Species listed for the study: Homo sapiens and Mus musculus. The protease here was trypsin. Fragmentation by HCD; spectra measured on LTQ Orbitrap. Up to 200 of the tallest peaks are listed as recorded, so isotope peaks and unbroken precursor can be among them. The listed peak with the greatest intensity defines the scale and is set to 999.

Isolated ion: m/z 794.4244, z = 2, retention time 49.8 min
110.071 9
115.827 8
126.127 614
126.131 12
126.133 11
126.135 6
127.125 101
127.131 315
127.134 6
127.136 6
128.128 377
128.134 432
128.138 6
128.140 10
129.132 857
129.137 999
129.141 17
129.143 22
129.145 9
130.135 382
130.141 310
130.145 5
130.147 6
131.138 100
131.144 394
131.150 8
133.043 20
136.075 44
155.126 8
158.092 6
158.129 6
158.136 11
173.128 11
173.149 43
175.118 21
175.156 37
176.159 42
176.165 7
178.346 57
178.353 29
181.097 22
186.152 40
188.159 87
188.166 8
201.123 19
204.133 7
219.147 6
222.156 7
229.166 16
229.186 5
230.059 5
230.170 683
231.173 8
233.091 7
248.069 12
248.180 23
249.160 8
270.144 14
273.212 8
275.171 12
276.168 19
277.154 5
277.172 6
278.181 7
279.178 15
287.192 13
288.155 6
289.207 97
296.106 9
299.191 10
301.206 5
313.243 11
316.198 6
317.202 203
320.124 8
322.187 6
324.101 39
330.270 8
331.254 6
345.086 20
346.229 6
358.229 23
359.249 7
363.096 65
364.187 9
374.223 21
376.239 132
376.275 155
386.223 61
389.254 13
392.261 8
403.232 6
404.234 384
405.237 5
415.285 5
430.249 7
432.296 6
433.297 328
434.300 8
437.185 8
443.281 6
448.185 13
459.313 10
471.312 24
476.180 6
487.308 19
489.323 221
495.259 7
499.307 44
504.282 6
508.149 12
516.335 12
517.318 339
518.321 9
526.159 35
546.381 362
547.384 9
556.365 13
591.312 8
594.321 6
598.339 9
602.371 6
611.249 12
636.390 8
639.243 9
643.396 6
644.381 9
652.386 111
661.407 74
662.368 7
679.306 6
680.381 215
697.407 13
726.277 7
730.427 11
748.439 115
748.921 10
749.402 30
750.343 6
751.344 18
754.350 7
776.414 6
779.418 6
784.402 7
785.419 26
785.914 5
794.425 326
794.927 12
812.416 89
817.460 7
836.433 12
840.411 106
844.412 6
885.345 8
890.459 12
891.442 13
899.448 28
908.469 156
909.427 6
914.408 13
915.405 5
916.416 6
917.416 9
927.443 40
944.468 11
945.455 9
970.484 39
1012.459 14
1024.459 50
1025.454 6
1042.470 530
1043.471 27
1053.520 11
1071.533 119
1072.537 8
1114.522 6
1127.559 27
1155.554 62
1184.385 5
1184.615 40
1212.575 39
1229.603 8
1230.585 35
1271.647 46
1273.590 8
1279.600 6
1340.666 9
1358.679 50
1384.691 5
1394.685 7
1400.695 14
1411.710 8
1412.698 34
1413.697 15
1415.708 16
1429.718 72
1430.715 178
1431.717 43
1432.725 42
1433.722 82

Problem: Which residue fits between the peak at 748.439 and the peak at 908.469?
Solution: gap=160.030; residue=cysteine (C) with carbamidomethylation; residue mass=160.031

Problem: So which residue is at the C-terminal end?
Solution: K (lysine).

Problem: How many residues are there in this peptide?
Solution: A total of 10 residues.

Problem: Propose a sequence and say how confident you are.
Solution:
1) [TMT6plex]-SSLYC[Carbamidomethyl]SDIGK[TMT6plex] (99%)

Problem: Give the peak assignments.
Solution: 129.137 (reporter ion), 129.132 (reporter ion), 230.170 (whole tag), 126.127 (reporter ion), 1042.470 (b7), 128.134 (reporter ion), 131.144 (reporter ion), 404.234 (b2), 130.135 (reporter ion), 128.128 (reporter ion), 546.381 (y3), 517.318 (b3), 433.297 (y2), 794.425 (parent^2), 127.131 (reporter ion), 130.141 (reporter ion), 489.323 (a3), 680.381 (b4), 317.202 (b1), 908.469 (y6), 376.275 (y1), 376.239 (a2), 1071.533 (y7), 748.439 (y5), 652.386 (a4), 840.411 (b5), 127.125 (reporter ion), 131.138 (reporter ion), 289.207 (a1), 812.416 (a5), 661.407 (y4), 363.096 (internal C[Carbamidomethyl]SD), 1155.554 (b8), 386.223 (b2-H2O), 1024.459 (b7-H2O), 1271.647 (y9), 499.307 (b3-H2O), 136.075 (imm. Y), 1184.615 (y8), 927.443 (b6), 324.101 (internal YC[Carbamidomethyl]), 1212.575 (b9), 526.159 (internal YC[Carbamidomethyl]SD), 899.448 (a6), 1127.559 (a8), 1043.471 (b7+i), 785.419 (parent-H2O^2), 129.143 (reporter ion), 133.043 (imm. C(cam)), 345.086 (internal C[Carbamidomethyl]SD-H2O), 201.123 (internal SL), 129.141 (reporter ion), 891.442 (y6-NH3), 794.927 (parent^2+i), 126.131 (reporter ion), 248.069 (internal C[Carbamidomethyl]S), 890.459 (y6-H2O), 730.427 (y5-H2O), 173.128 (internal SL-CO), 1053.520 (y7-H2O), 126.133 (reporter ion), 128.140 (reporter ion), 296.106 (internal YC[Carbamidomethyl]-CO), 518.321 (b3+i), 644.381 (y4-NH3), 547.384 (y3+i), 364.187 (internal SLY), 129.145 (reporter ion), 231.173 (whole tag+i), 249.160 (internal LY-CO), 434.300 (y2+i), 437.185 (internal LYC[Carbamidomethyl]), 1072.537 (y7+i), 131.150 (reporter ion), 662.368 (b4-H2O), 359.249 (y1-NH3), 130.147 (reporter ion), 1025.454 (b7-H2O+i), 126.135 (reporter ion), 643.396 (y4-H2O), 128.138 (reporter ion), 476.180 (internal C[Carbamidomethyl]SDI), 127.136 (reporter ion), 127.134 (reporter ion), 909.427 (b6-H2O), 785.914 (parent-H2O^2+i), 230.059 (internal C[Carbamidomethyl]S-H2O), 130.145 (reporter ion), 405.237 (b2+i), 415.285 (y2-H2O), 277.154 (internal LY)

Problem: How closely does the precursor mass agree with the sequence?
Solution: The theoretical value, m/z 794.4263, yields a relative error of -2.4 ppm.